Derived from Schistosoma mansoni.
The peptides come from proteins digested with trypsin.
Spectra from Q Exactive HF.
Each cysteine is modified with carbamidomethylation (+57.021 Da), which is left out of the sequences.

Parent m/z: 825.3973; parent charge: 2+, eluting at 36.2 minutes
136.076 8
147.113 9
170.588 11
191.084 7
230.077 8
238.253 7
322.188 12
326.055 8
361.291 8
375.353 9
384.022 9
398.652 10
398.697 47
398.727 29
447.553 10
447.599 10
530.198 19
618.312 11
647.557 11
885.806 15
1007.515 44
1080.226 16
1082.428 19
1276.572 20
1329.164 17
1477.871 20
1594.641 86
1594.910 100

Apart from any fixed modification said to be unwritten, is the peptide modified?
No, none.

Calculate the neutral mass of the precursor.
Taking the proton mass 1.00728 off the m/z and then multiplying by 2 gives 1648.780 Da.

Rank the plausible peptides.
1) DNYHLFNKDEVQK (prob. 0.99)

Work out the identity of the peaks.
136.076 -> Imm-Y; 147.113 -> y1; 230.077 -> b2; 530.198 -> b4; 618.312 -> y5; 1007.515 -> y8; 1276.572 -> b10

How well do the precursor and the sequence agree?
The computed m/z is 825.3995; the error is therefore -2.7 ppm.

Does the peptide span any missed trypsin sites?
Missed cleavages: 1; C-terminal to K8.

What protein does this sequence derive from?
Proteasome subunit alpha type (A0A3Q0KE53), residues 232 to 244.